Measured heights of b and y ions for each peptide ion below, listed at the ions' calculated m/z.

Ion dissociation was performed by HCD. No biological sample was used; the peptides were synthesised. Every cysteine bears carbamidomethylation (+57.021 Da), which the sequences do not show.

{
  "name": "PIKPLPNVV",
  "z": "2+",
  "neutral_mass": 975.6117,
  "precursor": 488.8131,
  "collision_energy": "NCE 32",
  "ions": {"118.0863": [52, "y1+"], "211.1441": [81, "b2+"], "217.1547": [71, "y2+"], "339.2391": [77, "b3+"], "380.7394": [54, "b7++"], "428.2504": [84, "y4+"], "430.2737": [28, "b8++"], "549.3759": [54, "b5+"], "638.3872": [28, "y6+"], "760.4716": [100, "b7+"], "766.4822": [71, "y7+"], "859.5400": [20, "b8+"], "879.5662": [16, "y8+"]}
}

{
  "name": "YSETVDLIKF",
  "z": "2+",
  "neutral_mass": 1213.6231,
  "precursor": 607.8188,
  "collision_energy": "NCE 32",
  "ions": {"166.0863": [28, "y1+"], "251.1026": [40, "b2+"], "294.1812": [100, "y2+"], "380.1452": [5, "b3+"], "407.2653": [20, "y3+"], "481.1929": [6, "b4+"], "520.3494": [12, "y4+"], "635.3763": [31, "y5+"], "695.2883": [5, "b6+"], "734.4447": [20, "y6+"], "808.3723": [3, "b7+"], "835.4924": [36, "y7+"], "964.5350": [46, "y8+"], "1051.5670": [63, "y9+"]}
}

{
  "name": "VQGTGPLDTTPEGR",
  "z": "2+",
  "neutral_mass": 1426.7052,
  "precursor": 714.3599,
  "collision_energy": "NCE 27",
  "ions": {"228.1343": [45, "b2+"], "232.1404": [9, "y2+"], "285.1557": [14, "b3+"], "361.1830": [1, "y3+"], "386.2034": [9, "b4+"], "443.2249": [5, "b5+"], "458.2358": [38, "y4+"], "493.2511": [13, "y9++"], "521.7618": [10, "y10++"], "559.2834": [13, "y5+"], "572.2856": [5, "y11++"], "600.7964": [20, "y12++"], "653.3617": [2, "b7+"], "660.3311": [24, "y6+"], "664.8257": [19, "y13++"], "768.3887": [3, "b8+"], "775.3581": [26, "y7+"], "869.4363": [1, "b9+"], "888.4421": [4, "y8+"], "970.4840": [3, "b10+"], "985.4949": [45, "y9+"], "1042.5164": [53, "y10+"], "1143.5641": [16, "y11+"], "1200.5854": [100, "y12+"]}
}